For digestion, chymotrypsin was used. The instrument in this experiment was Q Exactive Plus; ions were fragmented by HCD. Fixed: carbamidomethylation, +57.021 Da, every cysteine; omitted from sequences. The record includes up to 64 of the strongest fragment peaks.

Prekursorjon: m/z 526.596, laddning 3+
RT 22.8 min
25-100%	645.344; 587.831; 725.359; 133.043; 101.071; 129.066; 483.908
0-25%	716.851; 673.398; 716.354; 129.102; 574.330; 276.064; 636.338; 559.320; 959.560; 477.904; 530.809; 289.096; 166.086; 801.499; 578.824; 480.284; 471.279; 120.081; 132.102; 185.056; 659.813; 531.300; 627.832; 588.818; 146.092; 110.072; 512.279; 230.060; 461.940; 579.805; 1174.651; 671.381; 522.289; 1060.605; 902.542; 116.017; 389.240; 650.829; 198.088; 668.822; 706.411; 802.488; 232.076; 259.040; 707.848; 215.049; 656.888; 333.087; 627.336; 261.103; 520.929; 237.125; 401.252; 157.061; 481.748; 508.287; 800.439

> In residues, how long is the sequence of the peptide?
Residues: 16.

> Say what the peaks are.
y1 +L at 132.102 | y5 at 574.330 | y6 +V at 673.398 | y7 +K at 801.499 | y7++ at 401.252 | y8 +T at 902.542 | y9 +G at 959.560 | y9++ at 480.284 | y10 +T at 1060.605 | y10++ at 530.809 | y11++ +G at 559.320 | y12 +G at 1174.651 | y12++ at 587.831 | y13++ +D at 645.344 | y14++ +C at 725.359 | y14+++ at 483.908 | b2 +GA at 129.066 | b3 +C at 289.096 | y9-H2O++ at 471.279 | y12-H2O++ at 578.824 | y13-H2O++ at 636.338 | y14-H2O++ at 716.354 | y14-NH3++ at 716.851 | a2 at 101.071 | a3 at 261.103 | internal AC at 232.076 | internal CD at 276.064 | internal CDG at 333.087 | immonium C(cam) at 133.043

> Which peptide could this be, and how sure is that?
GACDGGTGTKVRQGTL
Est. probability: 0.99